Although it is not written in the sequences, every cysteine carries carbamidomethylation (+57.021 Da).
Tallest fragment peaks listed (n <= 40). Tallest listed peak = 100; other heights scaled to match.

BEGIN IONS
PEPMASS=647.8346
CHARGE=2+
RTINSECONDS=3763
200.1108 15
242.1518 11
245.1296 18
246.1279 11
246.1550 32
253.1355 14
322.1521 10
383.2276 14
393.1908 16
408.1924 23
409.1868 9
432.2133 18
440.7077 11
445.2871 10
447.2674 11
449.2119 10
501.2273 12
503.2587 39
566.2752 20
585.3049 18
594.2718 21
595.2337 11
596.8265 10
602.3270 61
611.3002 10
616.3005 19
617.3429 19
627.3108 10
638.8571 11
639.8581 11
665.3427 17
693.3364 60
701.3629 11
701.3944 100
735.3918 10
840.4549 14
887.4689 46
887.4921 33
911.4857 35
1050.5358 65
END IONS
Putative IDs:
1. PFYWVVAADAR - secure, 99%
Mods: none
Precursor error: +3.1 ppm
Intensity explained: 61%
Cleavages seen: 7 of 10
From protein: Small ribosomal subunit protein bS16 (rpsP, A5FKD9)
Protein positions: 16-26
Species: Flavobacterium johnsoniae
Fragment annotation:
701.3944 y7
1050.5358 y9
602.3270 y6
693.3364 b5
887.4689 y8
503.2587 y5
246.1550 y2
408.1924 b3
594.2718 b4
566.2752 a4
585.3049 y6-NH3
245.1296 b2
432.2133 y4
665.3427 a5
242.1518 VAA internal

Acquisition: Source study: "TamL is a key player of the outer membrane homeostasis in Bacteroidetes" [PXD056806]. Species: Flavobacterium johnsoniae. Sample conditions: medium: CYE medium. Digest: trypsin. The spectra were recorded on timsTOF Pro.